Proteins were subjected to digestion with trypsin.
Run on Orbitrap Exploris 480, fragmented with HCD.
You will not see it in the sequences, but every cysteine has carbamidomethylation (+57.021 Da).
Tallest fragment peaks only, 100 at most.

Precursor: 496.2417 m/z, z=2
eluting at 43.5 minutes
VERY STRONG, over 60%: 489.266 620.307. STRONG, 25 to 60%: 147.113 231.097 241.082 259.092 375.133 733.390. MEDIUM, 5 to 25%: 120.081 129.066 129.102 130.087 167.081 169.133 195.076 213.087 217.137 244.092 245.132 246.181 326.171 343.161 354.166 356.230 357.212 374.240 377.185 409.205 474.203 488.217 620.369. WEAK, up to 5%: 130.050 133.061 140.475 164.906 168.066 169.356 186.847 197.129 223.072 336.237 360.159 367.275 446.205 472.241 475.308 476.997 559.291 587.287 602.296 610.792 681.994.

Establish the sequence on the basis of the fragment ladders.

The precursor ion (m/z 496.2417, charge 2+) has a neutral mass of 990.469 Da.

y series | from C-terminus | start H2O + H+ (19.018):
y1 147.113: +128.095 = K
y2 246.181: +99.068 = V
y3 374.240: +128.059 = Q
y4 489.266: +115.026 = D
y5 620.307: +131.041 = M
y6 733.390: +113.083 = L/I
Remainder from the last y ion to MH+: 258.09 = a gap consistent with E + E

Partial sequence: <258.09>LMDQVK. L is written for L/I.

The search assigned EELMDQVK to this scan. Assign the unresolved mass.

258.09 = EE (calculated 258.085)
Whole peptide: calculated 990.469 Da, measured 990.469.

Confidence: confident
Fragment matches: {"y1-H2O": 129.102, "y1-NH3": 130.087, "y1": 147.113, "internal LM-CO": 217.137, "a2": 231.097, "b2-H2O": 241.082, "internal DQ": 244.092, "internal LM": 245.132, "y2": 246.181, "b2": 259.092, "internal DQV": 343.161, "b3-H2O": 354.166, "y3-H2O": 356.230, "y3-NH3": 357.212, "internal LMD": 360.159, "y3": 374.240, "internal MDQ": 375.133, "y4-NH3": 472.241, "internal MDQV": 474.203, "internal LMDQ": 488.217, "y4": 489.266, "y5-H2O": 602.296, "y5": 620.307, "y6": 733.390}